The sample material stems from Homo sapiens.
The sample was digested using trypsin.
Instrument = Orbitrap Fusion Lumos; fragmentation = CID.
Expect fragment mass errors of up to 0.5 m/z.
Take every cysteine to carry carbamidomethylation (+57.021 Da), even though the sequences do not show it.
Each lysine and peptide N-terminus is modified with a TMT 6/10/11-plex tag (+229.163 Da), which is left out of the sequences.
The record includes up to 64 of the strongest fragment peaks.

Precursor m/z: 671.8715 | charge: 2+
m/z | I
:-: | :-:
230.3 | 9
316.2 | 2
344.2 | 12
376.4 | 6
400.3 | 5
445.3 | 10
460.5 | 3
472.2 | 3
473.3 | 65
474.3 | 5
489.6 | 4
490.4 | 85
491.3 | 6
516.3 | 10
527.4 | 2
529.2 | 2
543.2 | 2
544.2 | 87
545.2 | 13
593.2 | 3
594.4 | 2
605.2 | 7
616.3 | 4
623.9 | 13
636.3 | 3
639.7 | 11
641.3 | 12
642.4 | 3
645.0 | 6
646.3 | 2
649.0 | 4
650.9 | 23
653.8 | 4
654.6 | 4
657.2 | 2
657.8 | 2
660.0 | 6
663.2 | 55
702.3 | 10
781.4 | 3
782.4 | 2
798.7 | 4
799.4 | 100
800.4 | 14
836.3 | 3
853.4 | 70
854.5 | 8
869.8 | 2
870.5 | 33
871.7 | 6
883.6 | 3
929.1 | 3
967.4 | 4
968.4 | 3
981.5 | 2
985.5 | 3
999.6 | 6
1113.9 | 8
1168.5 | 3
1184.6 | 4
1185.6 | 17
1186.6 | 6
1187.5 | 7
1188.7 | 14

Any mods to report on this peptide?
No, nothing to report.

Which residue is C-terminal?
Lysine (K).

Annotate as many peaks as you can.
376.4 -> y1, 490.4 -> y2, 702.3 -> y4, 799.4 -> y5, 400.3 -> y5++, 870.5 -> y6, 999.6 -> y7, 344.2 -> b1, 473.3 -> b2, 544.2 -> b3, 641.3 -> b4, 853.4 -> b6, 967.4 -> b7, 781.4 -> y5-H2O, 981.5 -> y7-H2O, 527.4 -> b3-NH3, 316.2 -> a1, 445.3 -> a2, 516.3 -> a3, 663.2 -> parent-H2O++, 474.3 -> b2 M+1, 491.3 -> y2 M+1, 545.2 -> b3 M+1, 642.4 -> b4 M+1, 800.4 -> y5 M+1, 854.5 -> b6 M+1, 871.7 -> y6 M+1, 968.4 -> b7 M+1

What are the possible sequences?
NEAPPDNK (prob. 0.99)

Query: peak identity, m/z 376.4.
m/z 376.4, ion y1, the last residue (K), charge 1+.

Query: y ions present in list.
y1, y2, y4, y5, y6 and y7.

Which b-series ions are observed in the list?
b1, b2, b3, b4, b6 and b7.

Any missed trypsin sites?
The peptide contains none.